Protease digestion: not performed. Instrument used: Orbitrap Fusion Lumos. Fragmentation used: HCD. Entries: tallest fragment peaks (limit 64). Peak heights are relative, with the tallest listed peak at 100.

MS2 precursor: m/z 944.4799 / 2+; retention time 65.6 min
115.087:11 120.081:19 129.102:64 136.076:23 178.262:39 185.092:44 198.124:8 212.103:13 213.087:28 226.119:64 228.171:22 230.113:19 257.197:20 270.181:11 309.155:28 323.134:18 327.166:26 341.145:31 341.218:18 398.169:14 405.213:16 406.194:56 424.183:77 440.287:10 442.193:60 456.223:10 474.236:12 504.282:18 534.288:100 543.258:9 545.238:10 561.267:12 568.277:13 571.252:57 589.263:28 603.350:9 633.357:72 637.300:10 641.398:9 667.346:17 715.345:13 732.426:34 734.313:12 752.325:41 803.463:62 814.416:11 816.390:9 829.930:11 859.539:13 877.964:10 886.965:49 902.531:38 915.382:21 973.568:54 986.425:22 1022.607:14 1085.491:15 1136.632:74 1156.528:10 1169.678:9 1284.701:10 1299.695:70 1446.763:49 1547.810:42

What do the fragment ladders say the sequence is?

The precursor is at m/z 944.4799, its charge is 2+, and its neutral mass is 1886.945 Da.

Reading the y ions from the C-terminus, with water plus a proton (19.018) as the start:
y? 406.194: +387.176 = a gap (residues unknown)
y? 534.288: +128.094 = K
y? 633.357: +99.069 = V
y? 732.426: +99.069 = V
y? 803.463: +71.037 = A
y? 902.531: +99.068 = V
y? 973.568: +71.037 = A
y? 1136.632: +163.064 = Y
y? 1299.695: +163.063 = Y
y? 1446.763: +147.068 = F
y? 1547.810: +101.047 = T
Last y ion to MH+: 340.14 = a gap (residues unknown)

b series, N-terminal residue first, counted from a proton (1.007):
b2 213.087: +212.080 = possibly D + P (order not shown)
b3 341.145: +128.058 = Q
b4 442.193: +101.048 = T
b5 589.263: +147.070 = F
b6 752.325: +163.062 = Y
b7 915.382: +163.057 = Y
b8 986.425: +71.043 = A
b9 1085.491: +99.066 = V
b10 1156.528: +71.037 = A

Together the steps give {212.080}QTFYYAVAVVK{387.176}, with each open stretch written as its mass.

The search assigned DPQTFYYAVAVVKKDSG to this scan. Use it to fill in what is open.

DP weighs 212.080, for the gap of 212.080.
KDSG weighs 387.175, for the gap of 387.176.
Calculated mass 1886.941 Da; observed 1886.945 Da.

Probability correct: 0.99
Fragment annotation:
  120.081 F immonium
  136.076 Y immonium
  185.092 a2
  198.124 internal-PQ-CO
  212.103 internal-QT-H2O
  213.087 b2
  226.119 internal-PQ
  228.171 internal-VK
  230.113 internal-QT
  257.197 internal-KK
  270.181 internal-VAV
  309.155 internal-PQT-H2O
  323.134 b3-H2O
  327.166 internal-PQT
  341.145 b3
  341.218 internal-AVAV
  398.169 internal-YYA
  405.213 internal-YAVA
  406.194 y4
  424.183 b4-H2O
  442.193 b4
  474.236 internal-PQTF
  534.288 y5
  545.238 internal-FYYA
  561.267 a5
  571.252 b5-H2O
  589.263 b5
  633.357 y6
  637.300 internal-PQTFY
  732.426 y7
  734.313 b6-H2O
  752.325 b6
  803.463 y8
  829.930 y15-NH3^2+
  877.964 y16-H2O^2+
  886.965 y16^2+
  902.531 y9
  915.382 b7
  973.568 y10
  986.425 b8
  1085.491 b9
  1136.632 y11
  1156.528 b10
  1299.695 y12
  1446.763 y13
  1547.810 y14